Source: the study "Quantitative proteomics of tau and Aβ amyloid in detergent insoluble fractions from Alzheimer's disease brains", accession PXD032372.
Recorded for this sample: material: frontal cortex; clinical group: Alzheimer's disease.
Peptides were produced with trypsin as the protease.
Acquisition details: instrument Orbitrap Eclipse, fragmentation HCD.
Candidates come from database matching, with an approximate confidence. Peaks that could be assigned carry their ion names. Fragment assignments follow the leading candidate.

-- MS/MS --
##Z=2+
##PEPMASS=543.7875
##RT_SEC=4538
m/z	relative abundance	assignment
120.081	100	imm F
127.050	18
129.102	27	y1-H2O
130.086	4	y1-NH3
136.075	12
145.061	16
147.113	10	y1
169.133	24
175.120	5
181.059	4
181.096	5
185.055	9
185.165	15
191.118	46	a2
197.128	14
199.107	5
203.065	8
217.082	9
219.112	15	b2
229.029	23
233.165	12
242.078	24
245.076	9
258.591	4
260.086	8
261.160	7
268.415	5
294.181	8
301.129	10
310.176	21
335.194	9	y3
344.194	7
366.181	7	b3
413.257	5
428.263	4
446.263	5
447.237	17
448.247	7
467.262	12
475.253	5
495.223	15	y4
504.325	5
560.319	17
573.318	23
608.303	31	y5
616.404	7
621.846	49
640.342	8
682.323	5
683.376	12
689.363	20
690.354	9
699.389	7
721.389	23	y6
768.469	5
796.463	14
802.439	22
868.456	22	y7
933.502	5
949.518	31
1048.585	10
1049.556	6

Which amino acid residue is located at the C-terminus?
K (lysine).

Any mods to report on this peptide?
Yes, as follows: carbamidomethylation on C6.

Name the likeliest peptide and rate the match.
{"AFFIIC(+57.02)TSK": "high, 99%"}
Looks chimeric with: GSDEPPVFLEIHYK (3+, m/z 544.28): b2 145.061, b3 260.086, y2 310.176, y3 447.237, y4 560.319, y5 689.363, y6 802.439, y7 949.518, y8 1048.585